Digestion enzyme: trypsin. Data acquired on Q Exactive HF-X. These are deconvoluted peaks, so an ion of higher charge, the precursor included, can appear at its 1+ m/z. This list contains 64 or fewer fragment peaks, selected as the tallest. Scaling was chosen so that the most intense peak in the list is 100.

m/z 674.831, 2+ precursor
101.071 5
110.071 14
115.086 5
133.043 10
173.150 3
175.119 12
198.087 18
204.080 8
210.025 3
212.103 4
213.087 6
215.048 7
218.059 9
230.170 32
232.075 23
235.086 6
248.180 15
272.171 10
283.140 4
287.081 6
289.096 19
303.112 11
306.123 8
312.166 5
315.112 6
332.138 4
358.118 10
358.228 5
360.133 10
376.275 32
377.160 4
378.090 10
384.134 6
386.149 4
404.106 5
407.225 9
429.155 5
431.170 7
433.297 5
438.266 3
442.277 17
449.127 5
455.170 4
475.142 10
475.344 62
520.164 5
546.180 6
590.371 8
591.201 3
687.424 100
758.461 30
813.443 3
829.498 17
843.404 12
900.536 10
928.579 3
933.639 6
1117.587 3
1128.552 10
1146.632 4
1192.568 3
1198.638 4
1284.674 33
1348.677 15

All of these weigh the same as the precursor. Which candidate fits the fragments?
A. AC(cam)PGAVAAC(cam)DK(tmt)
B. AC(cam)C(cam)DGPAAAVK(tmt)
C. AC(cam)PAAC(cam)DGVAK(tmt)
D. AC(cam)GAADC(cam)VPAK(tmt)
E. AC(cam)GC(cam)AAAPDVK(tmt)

Candidate E. Count of matched b and y ions: 4 for A, 4 for B, 3 for C, 6 for D and 13 for E.

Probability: 99%
Peak assignments: {"133.043": "imm C(cam)", "204.080": "a2", "213.087": "internal-PD", "218.059": "internal-C(cam)G", "230.170": "whole tag", "232.075": "b2", "289.096": "b3", "303.112": "internal-C(cam)AA", "360.133": "internal-GC(cam)AA", "376.275": "y1", "378.090": "internal-C(cam)GC(cam)", "449.127": "b4", "475.344": "y2", "520.164": "b5", "590.371": "y3", "591.201": "b6", "687.424": "y4", "758.461": "y5", "829.498": "y6", "900.536": "y7", "1117.587": "y9"}